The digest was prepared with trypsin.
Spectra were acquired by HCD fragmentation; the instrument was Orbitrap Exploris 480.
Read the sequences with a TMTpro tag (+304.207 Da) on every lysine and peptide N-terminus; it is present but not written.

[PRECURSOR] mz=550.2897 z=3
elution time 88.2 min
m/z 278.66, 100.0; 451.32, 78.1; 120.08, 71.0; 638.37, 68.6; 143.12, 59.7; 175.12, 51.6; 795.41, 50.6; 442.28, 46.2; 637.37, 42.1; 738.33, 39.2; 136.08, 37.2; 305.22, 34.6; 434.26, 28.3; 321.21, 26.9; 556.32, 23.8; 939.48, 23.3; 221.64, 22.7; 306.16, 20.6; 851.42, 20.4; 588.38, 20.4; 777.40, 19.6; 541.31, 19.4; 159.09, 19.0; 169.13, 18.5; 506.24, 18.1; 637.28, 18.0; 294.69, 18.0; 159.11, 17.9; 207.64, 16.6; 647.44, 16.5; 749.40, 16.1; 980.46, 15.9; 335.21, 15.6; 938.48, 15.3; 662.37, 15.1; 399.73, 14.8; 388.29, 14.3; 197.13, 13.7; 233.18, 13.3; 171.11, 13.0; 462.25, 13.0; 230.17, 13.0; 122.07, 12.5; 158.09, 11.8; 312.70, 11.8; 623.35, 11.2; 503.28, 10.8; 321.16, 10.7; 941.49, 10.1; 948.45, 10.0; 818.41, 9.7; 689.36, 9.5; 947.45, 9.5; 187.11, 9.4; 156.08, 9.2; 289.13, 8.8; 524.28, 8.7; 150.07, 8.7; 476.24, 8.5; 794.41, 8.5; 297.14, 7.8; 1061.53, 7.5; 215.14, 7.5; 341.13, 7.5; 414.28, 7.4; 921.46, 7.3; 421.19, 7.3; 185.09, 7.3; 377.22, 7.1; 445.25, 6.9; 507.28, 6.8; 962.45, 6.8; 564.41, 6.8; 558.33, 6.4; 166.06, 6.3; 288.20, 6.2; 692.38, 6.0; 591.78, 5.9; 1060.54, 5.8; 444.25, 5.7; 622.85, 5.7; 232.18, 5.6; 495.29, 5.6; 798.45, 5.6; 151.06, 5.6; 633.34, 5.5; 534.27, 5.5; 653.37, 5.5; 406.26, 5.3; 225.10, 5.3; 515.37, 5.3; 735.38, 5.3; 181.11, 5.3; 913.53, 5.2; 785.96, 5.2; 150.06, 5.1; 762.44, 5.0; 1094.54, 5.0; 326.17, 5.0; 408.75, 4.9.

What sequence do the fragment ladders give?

Precursor: m/z 550.2897; charge: 3+; neutral mass: 1647.847 Da.

Beginning at water plus a proton (19.018), read the y ions from the C-terminus:
y1 175.12: +156.10 = R
y2 306.16: +131.04 = M
y4 506.24: +200.08 = a gap that may be A + E, or C + P (this step gives no order)
y5 637.28: +131.04 = M
y6 738.33: +101.05 = T
y7 851.42: +113.09 = L/I
y8 980.46: +129.04 = E
The whole peptide (MH+) lies 668.39 above the last y ion, matching residues left unassigned

The b ions, taken from the N-terminus, build up from a proton (1.007):
b1 442.28: +441.27 = H with the terminal +304.21
b2 556.32: +114.04 = N
b4 798.45: +242.13 = a gap that may be E + L/I (this step gives no order)

The complement of y 980.46 lies 113.08 from b 556.32: L/I

The steps fix HNLELTM(200.08 Da)MR, where a mass stands for residues that they leave open. I and L are not distinguished.

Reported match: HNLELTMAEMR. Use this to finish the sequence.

The gap of 200.08 is AE, calculated 200.080.
The peptide's calculated mass is 1647.840 Da.

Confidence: confident
Identified fragments:
- b2(2+), 278.66
- y1, 175.12
- b1, 442.28
- y6, 738.33
- cleaved tag, 305.22
- b2, 556.32
- b1(2+), 221.64
- y2, 306.16
- y7, 851.42
- y4, 506.24
- y5, 637.28
- y8, 980.46
- b3(2+), 335.21
- b4(2+), 399.73
- y1-NH3, 158.09
- y2-NH3, 289.13
- a1, 414.28
- y8-H2O, 962.45
- b4, 798.45